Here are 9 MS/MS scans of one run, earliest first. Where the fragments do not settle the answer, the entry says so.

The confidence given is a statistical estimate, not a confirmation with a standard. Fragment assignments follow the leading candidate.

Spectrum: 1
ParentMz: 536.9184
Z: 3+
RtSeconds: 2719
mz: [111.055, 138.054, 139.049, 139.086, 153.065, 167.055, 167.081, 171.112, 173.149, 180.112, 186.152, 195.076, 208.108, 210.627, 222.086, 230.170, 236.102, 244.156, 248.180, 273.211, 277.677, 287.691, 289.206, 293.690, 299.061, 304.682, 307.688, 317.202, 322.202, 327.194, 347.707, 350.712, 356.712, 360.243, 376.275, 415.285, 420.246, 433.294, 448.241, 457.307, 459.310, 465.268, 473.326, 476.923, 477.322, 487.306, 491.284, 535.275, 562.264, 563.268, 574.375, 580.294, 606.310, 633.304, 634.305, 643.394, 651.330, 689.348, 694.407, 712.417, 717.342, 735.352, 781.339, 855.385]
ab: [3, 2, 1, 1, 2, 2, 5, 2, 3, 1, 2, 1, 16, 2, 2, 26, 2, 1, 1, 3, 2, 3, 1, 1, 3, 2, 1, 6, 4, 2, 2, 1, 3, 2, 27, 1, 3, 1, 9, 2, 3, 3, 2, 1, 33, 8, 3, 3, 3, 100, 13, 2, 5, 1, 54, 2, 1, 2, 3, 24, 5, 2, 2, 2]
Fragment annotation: 376.275 -> y1+ +K[TMT6plex] | 477.322 -> y2+ +T | 574.375 -> y3+ +P | 287.691 -> y3++ | 317.202 -> b1+ +[TMT6plex]-S | 448.241 -> b2+ +M | 563.268 -> b3+ +D | 634.305 -> b4+ +A | 781.339 -> b5+ +M[Oxidation] | 459.310 -> y2-H2O+ | 643.394 -> y4-H3PO4+ | 322.202 -> y4-H3PO4++ | 717.342 -> b5-CH4SO+ | 289.206 -> a1+ | 420.246 -> a2+ | 535.275 -> a3+ | 606.310 -> a4+ | 230.170 -> tag ion
Possible sequences:
  [TMT6plex]-SMDAM[Oxidation]SS[Phospho]PTK[TMT6plex], probable, 95%
Modifications: a TMT 6/10/11-plex tag on the N-terminus, oxidation on M5, phosphorylation on S7 and a TMT 6/10/11-plex tag on K10
Molecular formula: C57[13C]8H112N13[15N]2O25PS2
Bonds covered: 8 of 9
Protein match: Microtubule-actin cross-linking factor 1, isoforms 1/2/3/4/5 (MACF1, Q9UPN3)
Residues: 4490-4499
Organism: Homo sapiens
Order not shown by the fragments: S6-S7

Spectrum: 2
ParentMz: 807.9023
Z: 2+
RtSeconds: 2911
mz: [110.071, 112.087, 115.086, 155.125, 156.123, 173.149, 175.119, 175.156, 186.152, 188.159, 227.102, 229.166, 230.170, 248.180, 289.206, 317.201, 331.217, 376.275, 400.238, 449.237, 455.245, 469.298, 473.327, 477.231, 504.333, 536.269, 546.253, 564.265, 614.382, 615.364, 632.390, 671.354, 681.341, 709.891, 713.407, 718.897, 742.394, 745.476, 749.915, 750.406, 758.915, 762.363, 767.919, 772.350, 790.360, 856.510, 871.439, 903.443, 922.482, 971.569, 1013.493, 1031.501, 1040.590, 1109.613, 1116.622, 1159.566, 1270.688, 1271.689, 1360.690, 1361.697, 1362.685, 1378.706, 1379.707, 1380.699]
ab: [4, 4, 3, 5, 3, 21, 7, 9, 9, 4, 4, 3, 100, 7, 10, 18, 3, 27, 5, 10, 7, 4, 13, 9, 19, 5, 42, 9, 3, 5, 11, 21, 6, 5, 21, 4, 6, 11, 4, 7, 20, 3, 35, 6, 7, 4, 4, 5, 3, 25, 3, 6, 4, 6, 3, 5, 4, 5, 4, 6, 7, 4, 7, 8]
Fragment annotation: 376.275 -> y1+ +K[TMT6plex] | 504.333 -> y2+ +Q | 632.390 -> y3+ +Q | 745.476 -> y4+ +L | 971.569 -> y6+ +PE | 317.201 -> b1+ +[TMT6plex]-S | 477.231 -> b2+ +C[Carbamidomethyl] | 614.382 -> y3-H2O+ | 615.364 -> y3-NH3+ | 856.510 -> y5-H2O+ | 1040.590 -> y7-H3PO4+ | 546.253 -> b3-H3PO4+ | 772.350 -> b5-H3PO4+ | 1013.493 -> b7-H3PO4+ | 289.206 -> a1+ | 449.237 -> a2+ | 758.915 -> precursor-H3PO4++ | 230.170 -> tag ion
Possible sequences:
  [TMT6plex]-SC[Carbamidomethyl]S[Phospho]PELQQK[TMT6plex], secure, 99%
Modifications: a TMT 6/10/11-plex tag on the N-terminus, carbamidomethylation on C2, phosphorylation on S3 and a TMT 6/10/11-plex tag on K9
Molecular formula: C59[13C]8H114N15[15N]2O24PS
Bonds covered: 7 of 8
Protein match: Carbonyl reductase [NADPH] 1 (CBR1, P16152)
Residues: 149-157
Organism: Homo sapiens
Order not shown by the fragments: P4-E5

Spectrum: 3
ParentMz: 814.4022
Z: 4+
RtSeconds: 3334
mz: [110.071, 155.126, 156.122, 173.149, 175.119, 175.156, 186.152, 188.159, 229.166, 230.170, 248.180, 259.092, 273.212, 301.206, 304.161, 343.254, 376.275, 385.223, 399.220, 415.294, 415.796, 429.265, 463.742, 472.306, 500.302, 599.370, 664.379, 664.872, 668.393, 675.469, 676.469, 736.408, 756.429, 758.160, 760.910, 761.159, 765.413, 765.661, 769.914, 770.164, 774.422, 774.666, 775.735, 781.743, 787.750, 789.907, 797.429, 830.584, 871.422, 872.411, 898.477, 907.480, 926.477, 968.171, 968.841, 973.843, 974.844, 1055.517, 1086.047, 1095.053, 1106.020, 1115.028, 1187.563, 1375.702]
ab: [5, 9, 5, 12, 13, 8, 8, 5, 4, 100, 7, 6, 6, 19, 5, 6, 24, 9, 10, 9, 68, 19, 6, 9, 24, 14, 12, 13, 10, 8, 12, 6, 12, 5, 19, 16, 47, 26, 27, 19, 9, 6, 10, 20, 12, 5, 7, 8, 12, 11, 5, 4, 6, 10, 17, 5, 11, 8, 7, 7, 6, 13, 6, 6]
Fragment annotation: 376.275 -> y1+ +K[TMT6plex] | 830.584 -> y3+ +PK[TMT6plex] | 415.796 -> y3++ | 301.206 -> b1+ +[TMT6plex]-A | 429.265 -> b2+ +Q | 500.302 -> b3+ +A | 599.370 -> b4+ +V | 668.393 -> b5-H3PO4+ | 797.429 -> b6-H3PO4+ | 926.477 -> b7-H3PO4+ | 1055.517 -> b8-H3PO4+ | 273.212 -> a1+ | 472.306 -> a3+ | 789.907 -> precursor-H3PO4++++ | 230.170 -> tag ion
Possible sequences:
  [TMT6plex]-AQAVS[Phospho]EEEEEEEGK[TMT6plex]SSS[Phospho]PK[TMT6plex]K[TMT6plex], favoured, 70%
  [TMT6plex]-AQAVS[Phospho]EEEEEEEGK[TMT6plex]S[Phospho]SSPK[TMT6plex]K[TMT6plex], outside chance, 15%
  [TMT6plex]-AQAVS[Phospho]EEEEEEEGK[TMT6plex]SS[Phospho]SPK[TMT6plex]K[TMT6plex], outside chance, 10%
Positional isomers that this scan does not fully resolve.
Protein match: ATP-dependent RNA helicase DDX24 (DDX24, Q9GZR7)
Residues: 78-97
Organism: Homo sapiens

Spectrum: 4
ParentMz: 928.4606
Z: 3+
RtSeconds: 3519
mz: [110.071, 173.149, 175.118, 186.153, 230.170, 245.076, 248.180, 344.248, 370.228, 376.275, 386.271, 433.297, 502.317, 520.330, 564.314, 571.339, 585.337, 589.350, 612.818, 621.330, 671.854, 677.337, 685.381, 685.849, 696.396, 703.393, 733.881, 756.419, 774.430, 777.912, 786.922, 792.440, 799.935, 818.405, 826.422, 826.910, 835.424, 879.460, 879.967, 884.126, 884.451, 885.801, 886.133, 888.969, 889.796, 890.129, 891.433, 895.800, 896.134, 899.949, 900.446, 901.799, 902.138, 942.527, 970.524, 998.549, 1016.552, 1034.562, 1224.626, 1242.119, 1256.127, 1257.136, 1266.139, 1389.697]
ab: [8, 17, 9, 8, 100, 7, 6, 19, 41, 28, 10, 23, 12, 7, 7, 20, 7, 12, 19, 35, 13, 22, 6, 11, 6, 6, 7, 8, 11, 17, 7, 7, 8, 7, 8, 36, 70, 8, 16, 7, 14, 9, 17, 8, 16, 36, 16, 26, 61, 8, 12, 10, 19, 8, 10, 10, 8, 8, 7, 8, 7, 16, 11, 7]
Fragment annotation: 376.275 -> y1+ +K[TMT6plex] | 433.297 -> y2+ +G | 520.330 -> y3+ +S | 386.271 -> b1+ +[TMT6plex]-R | 970.524 -> b6+ | 621.330 -> b8++ +RD | 685.849 -> b9++ +E | 777.912 -> b11++ +LA | 835.424 -> b12++ +D | 899.949 -> b13++ +E | 502.317 -> y3-H2O+ | 589.350 -> y4-H3PO4+ | 703.393 -> y5-H3PO4+ | 774.430 -> y6-H3PO4+ | 1016.552 -> y8-H3PO4+ | 696.396 -> b4-NH3+ | 1224.626 -> b8-NH3+ | 612.818 -> b8-NH3++ | 677.337 -> b9-NH3++ | 733.881 -> b10-NH3++ | 826.422 -> b12-H2O++ | 826.910 -> b12-NH3++ | 891.433 -> b13-NH3++ | 942.527 -> a6+ | 895.800 -> precursor-H3PO4+++ | 245.076 -> int(DE) | 230.170 -> tag ion | 896.134 -> precursor-H3PO4+++ M+1 | 900.446 -> b13++ M+1
Possible sequences:
  [TMT6plex]-RQAQQERDELADEIANS[Phospho]SGK[TMT6plex], favoured, 70%
  [TMT6plex]-RQAQQERDELADEIANSS[Phospho]GK[TMT6plex], outside chance, 25%
Positional isomers that this scan does not fully resolve.
Protein match: Myosin-9 (MYH9, P35579)
Residues: 1697-1716
Organism: Homo sapiens

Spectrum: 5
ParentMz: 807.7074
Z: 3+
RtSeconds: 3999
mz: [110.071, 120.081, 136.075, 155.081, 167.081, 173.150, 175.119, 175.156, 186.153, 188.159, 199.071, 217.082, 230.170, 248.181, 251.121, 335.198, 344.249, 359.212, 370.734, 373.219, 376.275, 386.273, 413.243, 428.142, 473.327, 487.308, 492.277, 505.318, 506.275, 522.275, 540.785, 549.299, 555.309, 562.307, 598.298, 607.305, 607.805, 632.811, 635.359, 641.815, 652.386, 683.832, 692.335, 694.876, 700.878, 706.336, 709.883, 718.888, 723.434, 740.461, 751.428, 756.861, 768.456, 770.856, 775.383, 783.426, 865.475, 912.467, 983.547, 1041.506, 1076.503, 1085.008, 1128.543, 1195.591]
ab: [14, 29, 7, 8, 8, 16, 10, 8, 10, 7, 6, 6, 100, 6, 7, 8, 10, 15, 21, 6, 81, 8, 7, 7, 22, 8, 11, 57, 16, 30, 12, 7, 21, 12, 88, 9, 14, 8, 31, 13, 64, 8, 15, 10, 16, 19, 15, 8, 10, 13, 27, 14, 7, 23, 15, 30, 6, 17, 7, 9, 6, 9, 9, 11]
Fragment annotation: 376.275 -> y1+ +K[TMT6plex] | 505.318 -> y2+ +E | 652.386 -> y3+ +F | 783.426 -> y4+ +M | 912.467 -> y5+ +E | 1041.506 -> y6+ +E | 1128.543 -> y7+ +S | 386.273 -> b1+ +[TMT6plex]-R | 335.198 -> b4++ +EGP | 768.456 -> b5+ +V | 413.243 -> b6++ +G | 506.275 -> b8++ +GE | 487.308 -> y2-H2O+ | 635.359 -> y3-NH3+ | 555.309 -> b3-NH3+ | 751.428 -> b5-NH3+ | 865.475 -> b7-NH3+ | 540.785 -> b9-H3PO4++ | 1195.591 -> b10-H3PO4+ | 598.298 -> b10-H3PO4++ | 641.815 -> b11-H3PO4++ | 706.336 -> b12-H3PO4++ | 770.856 -> b13-H3PO4++ | 740.461 -> a5+ | 155.081 -> int(GP) | 199.071 -> int(SE-H2O) | 217.082 -> int(SE) | 120.081 -> imm F | 230.170 -> tag ion
Possible sequences:
  [TMT6plex]-REGPVGGES[Phospho]DSEEMFEK[TMT6plex], secure, 98%
Modifications: a TMT 6/10/11-plex tag on the N-terminus, phosphorylation on S9 and a TMT 6/10/11-plex tag on K17
Molecular formula: C93[13C]8H160N23[15N]2O39PS
Bonds covered: 12 of 16
Protein match: Microtubule cross-linking factor 1 (MTCL1, Q9Y4B5)
Residues: 768-784
Organism: Homo sapiens
Order not shown by the fragments: E2-P4, G7-E8, S9-D10

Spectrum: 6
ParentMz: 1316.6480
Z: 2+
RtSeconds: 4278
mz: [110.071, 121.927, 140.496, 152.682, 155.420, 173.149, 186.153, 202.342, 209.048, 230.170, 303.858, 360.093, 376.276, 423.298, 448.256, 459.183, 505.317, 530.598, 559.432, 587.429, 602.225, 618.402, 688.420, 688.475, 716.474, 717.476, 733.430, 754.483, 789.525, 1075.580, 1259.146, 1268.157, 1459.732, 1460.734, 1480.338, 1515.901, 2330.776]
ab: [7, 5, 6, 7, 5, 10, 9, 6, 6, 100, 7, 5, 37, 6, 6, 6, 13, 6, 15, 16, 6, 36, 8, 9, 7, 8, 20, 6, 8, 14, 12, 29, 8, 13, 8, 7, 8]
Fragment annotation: 376.276 -> y1+ +K[TMT6plex] | 505.317 -> y2+ +E | 618.402 -> y3+ +L | 733.430 -> y4+ +D | 1075.580 -> y7+ +NLD | 587.429 -> b1+ +[TMT6plex]-K[TMT6plex] | 716.474 -> b2+ +E | 1459.732 -> b9-H3PO4+ | 559.432 -> a1+ | 688.475 -> a2+ | 789.525 -> a3+ | 230.170 -> tag ion | 1460.734 -> b9-H3PO4+ M+1
Possible sequences:
  [TMT6plex]-K[TMT6plex]ETES[Phospho]EAEDNLDDLEK[TMT6plex], uncertain, 55%
  [TMT6plex]-K[TMT6plex]ET[Phospho]ESEAEDNLDDLEK[TMT6plex], outside chance, 35%
Positional isomers that this scan does not fully resolve.
Protein match: Serine/arginine repetitive matrix protein 1 (SRRM1, Q8IYB3)
Residues: 870-885
Organism: Homo sapiens

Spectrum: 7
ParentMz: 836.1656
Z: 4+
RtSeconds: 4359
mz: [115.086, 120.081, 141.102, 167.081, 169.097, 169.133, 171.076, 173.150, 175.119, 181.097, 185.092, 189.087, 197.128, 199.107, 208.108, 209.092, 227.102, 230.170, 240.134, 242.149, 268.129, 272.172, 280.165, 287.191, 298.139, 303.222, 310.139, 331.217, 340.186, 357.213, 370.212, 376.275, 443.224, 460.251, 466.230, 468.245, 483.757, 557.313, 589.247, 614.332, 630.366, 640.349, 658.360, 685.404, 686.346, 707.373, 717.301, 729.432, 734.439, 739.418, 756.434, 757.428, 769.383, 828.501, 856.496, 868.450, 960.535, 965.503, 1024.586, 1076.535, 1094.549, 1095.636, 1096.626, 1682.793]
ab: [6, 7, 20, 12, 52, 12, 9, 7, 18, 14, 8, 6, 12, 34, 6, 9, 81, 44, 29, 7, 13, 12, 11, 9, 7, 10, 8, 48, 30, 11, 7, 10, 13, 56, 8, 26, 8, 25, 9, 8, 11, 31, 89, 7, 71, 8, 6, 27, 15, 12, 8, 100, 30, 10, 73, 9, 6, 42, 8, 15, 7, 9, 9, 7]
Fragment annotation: 175.119 -> y1+ +R | 460.251 -> y4+ +PTS | 686.346 -> y6+ +PE | 331.217 -> b1+ +[TMT6plex]-T | 557.313 -> b3+ +PE | 658.360 -> b4+ +T | 757.428 -> b5+ +V | 856.496 -> b6+ +V | 1024.586 -> b8+ +PA | 443.224 -> y4-NH3+ | 769.383 -> y7-H3PO4+ | 868.450 -> y8-H3PO4+ | 965.503 -> y9-H3PO4+ | 640.349 -> b4-H2O+ | 739.418 -> b5-H2O+ | 303.222 -> a1+ | 630.366 -> a4+ | 729.432 -> a5+ | 828.501 -> a6+ | 141.102 -> int(PA-CO) | 167.081 -> int(PS-H2O) | 169.097 -> int(PA) | 169.133 -> int(VP-CO) | 171.076 -> int(ST-H2O) | 181.097 -> int(PT-H2O) | 185.092 -> int(PS) | 189.087 -> int(ST) | 197.128 -> int(VP) | 199.107 -> int(PT) | 209.092 -> int(PE-H2O) | 227.102 -> int(PE) | 240.134 -> int(PAA) | 242.149 -> int(LQ) | 298.139 -> int(APE) | 340.186 -> int(PEL) | 466.230 -> int(PAAPE) | 468.245 -> int(PELQ) | 589.247 -> int(PSTSTD) | 230.170 -> tag ion
Possible sequences:
  [TMT6plex]-TPETVVPAAPELQPSTSTDQPVT[Phospho]PEPTSR, probable, 90%
Modifications: a TMT 6/10/11-plex tag on the N-terminus and phosphorylation on T23
Molecular formula: C138[13C]4H231N35[15N]O54P
Bonds covered: 9 of 28
Protein match: Mediator of DNA damage checkpoint protein 1 (MDC1, Q14676)
Residues: 1526-1554
Organism: Homo sapiens
Order not shown by the fragments: P2-E3, P7-A8, A9-T23, P24-E25, P26-S28

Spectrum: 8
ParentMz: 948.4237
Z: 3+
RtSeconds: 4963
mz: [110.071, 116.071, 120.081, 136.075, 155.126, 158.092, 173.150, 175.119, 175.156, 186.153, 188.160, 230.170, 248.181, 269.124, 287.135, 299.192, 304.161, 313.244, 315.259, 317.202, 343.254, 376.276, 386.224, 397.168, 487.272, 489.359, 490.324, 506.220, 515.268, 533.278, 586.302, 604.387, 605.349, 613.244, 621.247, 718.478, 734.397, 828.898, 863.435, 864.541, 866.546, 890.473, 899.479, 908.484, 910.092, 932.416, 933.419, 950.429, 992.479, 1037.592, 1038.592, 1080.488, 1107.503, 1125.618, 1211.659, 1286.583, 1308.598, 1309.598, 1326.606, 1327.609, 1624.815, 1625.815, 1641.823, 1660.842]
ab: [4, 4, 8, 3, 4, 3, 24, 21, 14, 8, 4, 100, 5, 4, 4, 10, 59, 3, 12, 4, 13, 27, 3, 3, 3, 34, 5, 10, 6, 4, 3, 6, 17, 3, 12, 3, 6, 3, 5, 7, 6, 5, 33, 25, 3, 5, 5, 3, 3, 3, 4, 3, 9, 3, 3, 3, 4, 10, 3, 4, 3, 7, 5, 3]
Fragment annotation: 175.119 -> y1+ +R | 304.161 -> y2+ +E | 506.220 -> y4+ +SD | 621.247 -> y5+ +D | 343.254 -> b1+ +[TMT6plex]-L | 490.324 -> b2+ +F | 605.349 -> b3+ +D | 734.397 -> b4+ +E | 863.435 -> b5+ +E | 992.479 -> b6+ +E | 1107.503 -> b7+ +D | 158.092 -> y1-NH3+ | 287.135 -> y2-NH3+ | 315.259 -> a1+ | 120.081 -> imm F | 230.170 -> tag ion
Possible sequences:
  [TMT6plex]-LFDEEEDS[Phospho]SEK[TMT6plex]LFDDSDER, uncertain, 55%
  [TMT6plex]-LFDEEEDSS[Phospho]EK[TMT6plex]LFDDSDER, uncertain, 45%
Positional isomers that this scan does not fully resolve.
Protein match: 17S U2 SnRNP complex component HTATSF1 (HTATSF1, O43719)
Residues: 706-724
Organism: Homo sapiens

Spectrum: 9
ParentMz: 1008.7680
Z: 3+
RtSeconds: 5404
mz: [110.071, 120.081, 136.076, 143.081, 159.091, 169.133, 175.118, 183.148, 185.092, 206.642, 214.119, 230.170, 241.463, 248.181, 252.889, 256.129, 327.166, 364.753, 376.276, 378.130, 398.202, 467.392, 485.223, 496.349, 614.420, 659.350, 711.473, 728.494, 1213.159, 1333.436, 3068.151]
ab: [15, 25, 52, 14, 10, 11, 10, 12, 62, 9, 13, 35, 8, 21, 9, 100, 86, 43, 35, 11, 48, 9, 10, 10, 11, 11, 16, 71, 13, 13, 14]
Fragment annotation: 376.276 -> y1+ +K[TMT6plex] | 728.494 -> y4+ +PVR | 364.753 -> y4++ | 185.092 -> b2+ +[Acetyl]-AA | 256.129 -> b3+ +A | 327.166 -> b4+ +A | 398.202 -> b5+ +A | 614.420 -> y3-NH3+ | 711.473 -> y4-NH3+ | 143.081 -> int(AA) | 214.119 -> int(AAA) | 120.081 -> imm F | 159.091 -> imm W | 230.170 -> tag ion
Possible sequences:
  [Acetyl]-AAAAAAAGDS[Phospho]DSWDADAFS[Phospho]VEDPVRK[TMT6plex], outside chance, 20%
  [Acetyl]-AAAAAAAGDSDS[Phospho]WDADAFS[Phospho]VEDPVRK[TMT6plex], outside chance, 20%
  [Acetyl]-AAAAAAAGDS[Phospho]DS[Phospho]WDADAFSVEDPVRK[TMT6plex], outside chance, 15%
  something unlisted, uncertain, 45%
Positional isomers that this scan does not fully resolve.

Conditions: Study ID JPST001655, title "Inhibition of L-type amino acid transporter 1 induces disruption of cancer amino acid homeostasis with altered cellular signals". Source species: Homo sapiens. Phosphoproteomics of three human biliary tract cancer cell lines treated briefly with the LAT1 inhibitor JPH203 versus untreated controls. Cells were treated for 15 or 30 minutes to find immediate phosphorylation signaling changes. Sample conditions: material: biliary tract cancer cells; strain: KKU-100; time: 15 min; extract: Fe(III)-IMAC phosphopeptide enrichment. The proteins underwent trypsin digestion. The peptides were measured on Q Exactive.